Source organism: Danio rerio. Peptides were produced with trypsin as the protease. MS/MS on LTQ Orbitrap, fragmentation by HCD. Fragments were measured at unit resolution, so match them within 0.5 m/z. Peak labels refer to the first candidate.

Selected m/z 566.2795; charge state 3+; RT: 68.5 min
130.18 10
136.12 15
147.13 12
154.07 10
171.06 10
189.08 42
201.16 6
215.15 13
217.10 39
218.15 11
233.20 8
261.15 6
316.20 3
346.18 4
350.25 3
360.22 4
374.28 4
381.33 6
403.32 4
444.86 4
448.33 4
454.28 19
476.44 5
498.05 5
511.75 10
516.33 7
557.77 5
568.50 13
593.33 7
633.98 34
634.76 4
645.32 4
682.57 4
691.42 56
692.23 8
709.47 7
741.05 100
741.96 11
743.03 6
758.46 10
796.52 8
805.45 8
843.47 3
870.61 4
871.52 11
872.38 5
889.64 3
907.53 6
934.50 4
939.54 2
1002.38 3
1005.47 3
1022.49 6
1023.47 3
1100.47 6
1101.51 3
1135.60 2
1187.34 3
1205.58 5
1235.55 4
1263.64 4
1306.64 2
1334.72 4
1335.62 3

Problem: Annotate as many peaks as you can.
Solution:
m/z 130.18: y1-NH3
m/z 136.12: immonium Y
m/z 147.13: y1
m/z 189.08: a2
m/z 201.16: y2-NH3
m/z 217.10: b2
m/z 316.20: b3
m/z 381.33: y3
m/z 454.28: y7^2+
m/z 511.75: y8^2+
m/z 568.50: y9^2+
m/z 633.98: y10^2+
m/z 691.42: y11^2+
m/z 741.05: y12^2+
m/z 805.45: y13^2+
m/z 907.53: y7
m/z 1022.49: y8
m/z 1023.47: y8 iso1
m/z 1135.60: y9

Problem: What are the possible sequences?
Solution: {"SEVDMLDIRQEYAK": "99%"}

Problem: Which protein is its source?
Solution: Annexin (anxa11a, B8A4V2), residues 483 to 496.

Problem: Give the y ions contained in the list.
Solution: y1, y3, y7, y8, y9, y10, y11, y12 and y13.